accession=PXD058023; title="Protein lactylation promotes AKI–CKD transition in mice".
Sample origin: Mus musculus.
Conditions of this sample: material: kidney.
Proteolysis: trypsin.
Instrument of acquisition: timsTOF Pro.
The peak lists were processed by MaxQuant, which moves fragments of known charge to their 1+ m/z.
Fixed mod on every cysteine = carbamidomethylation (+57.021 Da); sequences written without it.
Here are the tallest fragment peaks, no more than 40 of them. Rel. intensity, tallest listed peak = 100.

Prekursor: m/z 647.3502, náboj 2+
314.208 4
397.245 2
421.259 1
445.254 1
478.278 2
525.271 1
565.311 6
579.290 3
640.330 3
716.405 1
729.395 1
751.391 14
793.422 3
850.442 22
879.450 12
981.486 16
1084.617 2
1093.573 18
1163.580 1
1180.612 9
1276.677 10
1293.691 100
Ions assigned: 397.245 [b3-H2O], 421.259 [y3], 478.278 [y4], 565.311 [y5], 729.395 [b5], 751.391 [y6], 879.450 [y7], 1093.573 [y8], 1163.580 [y9-NH3], 1180.612 [y9], 1293.691 [p]
Proposed peptide: ISK(hib)QWSGFVR
Probability: 0.90
Chemical formula: C60H92N16O16
Error: -1.4 ppm
Explained intensity: 72%
Source protein: Phospholipid scramblase 1 (Plscr1, Q9JJ00)
Protein positions: 268-277
Taxon: Mus musculus
Precursor neutral mass: 1292.686 Da
Stretches of unproven order: F8-R10